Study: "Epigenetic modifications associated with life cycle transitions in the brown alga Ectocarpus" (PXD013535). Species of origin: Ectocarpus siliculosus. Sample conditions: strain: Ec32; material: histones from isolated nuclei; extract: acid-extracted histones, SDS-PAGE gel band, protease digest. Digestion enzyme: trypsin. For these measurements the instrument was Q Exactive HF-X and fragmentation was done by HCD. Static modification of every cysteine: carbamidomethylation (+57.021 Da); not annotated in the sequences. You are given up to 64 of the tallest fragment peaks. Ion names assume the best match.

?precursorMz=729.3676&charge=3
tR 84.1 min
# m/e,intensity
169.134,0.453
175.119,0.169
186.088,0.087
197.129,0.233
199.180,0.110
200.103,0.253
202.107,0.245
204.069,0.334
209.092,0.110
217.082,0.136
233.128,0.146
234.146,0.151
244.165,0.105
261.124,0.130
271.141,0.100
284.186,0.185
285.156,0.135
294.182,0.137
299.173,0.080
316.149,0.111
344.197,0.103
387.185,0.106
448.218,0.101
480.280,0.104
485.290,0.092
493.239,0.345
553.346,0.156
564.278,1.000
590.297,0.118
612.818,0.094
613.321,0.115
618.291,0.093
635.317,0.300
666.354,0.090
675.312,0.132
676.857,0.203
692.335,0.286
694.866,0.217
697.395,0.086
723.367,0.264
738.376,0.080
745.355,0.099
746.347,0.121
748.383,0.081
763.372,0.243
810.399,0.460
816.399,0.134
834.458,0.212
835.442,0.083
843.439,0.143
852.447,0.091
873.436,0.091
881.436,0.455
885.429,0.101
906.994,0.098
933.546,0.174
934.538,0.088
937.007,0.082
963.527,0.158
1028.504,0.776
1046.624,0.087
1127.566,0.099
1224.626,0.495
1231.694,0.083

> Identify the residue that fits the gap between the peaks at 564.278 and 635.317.
Between the peaks lies a gap of 71.039, matching alanine (A), for which the residue mass is 71.037.

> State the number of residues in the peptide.
The peptide has 23 residues.

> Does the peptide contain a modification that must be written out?
Yes, modified as follows: cyclisation to pyroglutamate on the N-terminus.

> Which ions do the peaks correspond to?
m/z 234.146: y2+
m/z 480.280: y4+
m/z 666.354: y6+
m/z 723.367: y7+
m/z 810.399: y8+
m/z 881.436: y9+
m/z 1028.504: y10+
m/z 1127.566: y11+
m/z 1224.626: y12+
m/z 612.818: y12++
m/z 209.092: b2+
m/z 493.239: b5+
m/z 564.278: b6+
m/z 635.317: b7+
m/z 692.335: b8+
m/z 763.372: b9+
m/z 618.291: b7-NH3+
m/z 675.312: b8-NH3+
m/z 745.355: b9-H2O+
m/z 746.347: b9-NH3+
m/z 816.399: b10-H2O+
m/z 294.182: a3+
m/z 169.134: int PV-CO
m/z 186.088: int NA
m/z 197.129: int PV
m/z 200.103: int AQ
m/z 271.141: int AAQ
m/z 285.156: int IGN
m/z 344.197: int PVF
m/z 613.321: y12++ isotope

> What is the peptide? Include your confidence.
[-17.0265]-QPIGNAAGAAQPVFASGGEFVSK, high

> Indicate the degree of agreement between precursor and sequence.
Theoretical m/z 729.3674; mass error +0.3 ppm.

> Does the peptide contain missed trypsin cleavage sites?
None were missed.

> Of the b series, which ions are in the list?
b2, b5, b6, b7, b8 and b9.

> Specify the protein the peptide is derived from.
phosphatidate cytidylyltransferase (Esi_0016_0173, D7FLN3), residues 58 to 80.